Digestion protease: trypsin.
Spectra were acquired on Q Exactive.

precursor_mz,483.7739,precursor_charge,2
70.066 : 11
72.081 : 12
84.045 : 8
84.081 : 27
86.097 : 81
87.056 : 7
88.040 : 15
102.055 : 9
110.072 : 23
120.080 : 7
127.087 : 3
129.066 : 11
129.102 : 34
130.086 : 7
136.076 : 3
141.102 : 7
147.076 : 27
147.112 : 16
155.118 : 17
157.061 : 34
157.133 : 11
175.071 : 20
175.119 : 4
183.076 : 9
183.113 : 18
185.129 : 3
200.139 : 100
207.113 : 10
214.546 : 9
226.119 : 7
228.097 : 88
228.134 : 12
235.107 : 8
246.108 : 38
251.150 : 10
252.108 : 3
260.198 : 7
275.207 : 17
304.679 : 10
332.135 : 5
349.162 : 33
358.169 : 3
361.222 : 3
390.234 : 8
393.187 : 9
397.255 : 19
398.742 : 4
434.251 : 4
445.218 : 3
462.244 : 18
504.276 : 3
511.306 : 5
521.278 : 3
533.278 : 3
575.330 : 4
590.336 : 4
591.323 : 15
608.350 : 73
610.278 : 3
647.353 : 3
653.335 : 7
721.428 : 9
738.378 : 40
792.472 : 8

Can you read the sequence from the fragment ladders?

Neutral mass 965.533 Da (precursor m/z 483.7739, 2+).

y series, reading in from the C-terminus, initial value water plus a proton (19.018):
y1 147.112: +128.094 = K
y2 260.198: +113.086 = L/I
y3 397.255: +137.057 = H
y5 608.350: +211.095 = tentatively N + P, order unknown
y6 721.428: +113.078 = L/I
y7 792.472: +71.044 = A
Last y ion to MH+: 174.07 = a mass that would fit S + S

b ions: N-terminus first, starting mass one proton (1.007):
b2 175.071: +174.064 = a mass that would fit S + S
b3 246.108: +71.037 = A

Combined: <174.064>AL<211.095>HLK. These steps give only the mass of each gap. Mass does not tell L from I, so L stands for either.

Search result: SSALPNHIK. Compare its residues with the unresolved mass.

174.064: SS, 174.064 by calculation
211.095: PN, 211.096 by calculation
Calculated mass 965.529 Da; observed 965.533 Da.

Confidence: confident, 99%
Annotation: P immonium = 70.066, K-NH3 immonium = 84.081, L/I immonium = 86.097, N immonium = 87.056, H immonium = 110.072, y1-H2O+ = 129.102, y1-NH3+ = 130.086, a2+ = 147.076, y1+ = 147.112, b2-H2O+ = 157.061, AL-CO internal = 157.133, b2+ = 175.071, AL internal = 185.129, b3-H2O+ = 228.097, b3+ = 246.108, HI internal = 251.150, NH internal = 252.108, y2+ = 260.198, y5++ = 304.679, PNH internal = 349.162, y6++ = 361.222, y3+ = 397.255, LPNH internal = 462.244, y5-NH3+ = 591.323, y5+ = 608.350, y6+ = 721.428, y7+ = 792.472